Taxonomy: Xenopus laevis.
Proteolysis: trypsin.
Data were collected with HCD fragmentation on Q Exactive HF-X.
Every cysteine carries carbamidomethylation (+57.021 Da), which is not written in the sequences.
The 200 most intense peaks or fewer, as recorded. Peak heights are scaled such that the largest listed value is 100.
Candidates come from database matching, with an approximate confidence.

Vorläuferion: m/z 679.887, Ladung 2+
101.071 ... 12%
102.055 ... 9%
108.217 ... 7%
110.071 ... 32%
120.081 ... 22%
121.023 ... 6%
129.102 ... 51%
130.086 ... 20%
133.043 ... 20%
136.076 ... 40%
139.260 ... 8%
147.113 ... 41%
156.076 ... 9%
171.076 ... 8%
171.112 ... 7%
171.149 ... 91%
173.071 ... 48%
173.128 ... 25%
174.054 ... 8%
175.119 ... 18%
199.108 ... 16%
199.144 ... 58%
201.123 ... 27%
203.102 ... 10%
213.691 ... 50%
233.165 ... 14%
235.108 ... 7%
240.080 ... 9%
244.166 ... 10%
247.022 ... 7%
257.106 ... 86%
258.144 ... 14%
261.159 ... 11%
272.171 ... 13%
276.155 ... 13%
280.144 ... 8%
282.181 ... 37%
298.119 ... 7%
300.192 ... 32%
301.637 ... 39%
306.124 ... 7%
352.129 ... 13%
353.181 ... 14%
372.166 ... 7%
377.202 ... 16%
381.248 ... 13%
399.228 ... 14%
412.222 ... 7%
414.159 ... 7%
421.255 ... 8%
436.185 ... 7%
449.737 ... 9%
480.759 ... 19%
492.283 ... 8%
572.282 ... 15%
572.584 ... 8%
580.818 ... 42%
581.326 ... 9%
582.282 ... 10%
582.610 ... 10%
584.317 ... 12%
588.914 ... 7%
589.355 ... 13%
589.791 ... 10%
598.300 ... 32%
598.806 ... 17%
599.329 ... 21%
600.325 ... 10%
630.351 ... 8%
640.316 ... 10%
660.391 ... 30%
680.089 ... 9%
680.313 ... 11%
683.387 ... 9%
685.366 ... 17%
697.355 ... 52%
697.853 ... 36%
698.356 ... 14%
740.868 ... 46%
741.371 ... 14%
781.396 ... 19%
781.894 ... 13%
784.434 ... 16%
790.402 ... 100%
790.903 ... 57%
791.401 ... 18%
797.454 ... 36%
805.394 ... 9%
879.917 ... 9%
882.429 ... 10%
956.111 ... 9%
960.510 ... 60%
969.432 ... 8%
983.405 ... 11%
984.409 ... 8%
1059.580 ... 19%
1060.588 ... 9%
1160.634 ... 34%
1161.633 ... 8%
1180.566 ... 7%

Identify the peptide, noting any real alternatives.
VVTVYHALVTEK, high

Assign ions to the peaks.
a2 at 171.149, y8 at 960.510, b2 at 199.144, y1-H2O at 129.102, y10++ at 580.818, y1 at 147.113, Imm-Y at 136.076, b3-H2O at 282.181, y7 at 797.454, y10 at 1160.634, b3 at 300.192, Imm-H at 110.071, y6 at 660.391, y1-NH3 at 130.086, y8++ at 480.759, y9 at 1059.580, y3 at 377.202, y7++ at 399.228, y2-H2O at 258.144, y5 at 589.355, y2 at 276.155, b4-H2O at 381.248, y9 iso1 at 1060.588, Imm-E at 102.055, y11++ at 630.351, y10 iso1 at 1161.633, int. HALV at 421.255, int. YHA at 372.166

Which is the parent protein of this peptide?
Complement C3 (c3.L, A0A1L8H349), residues 1341 to 1352; it is shared, with other genes numbering 1.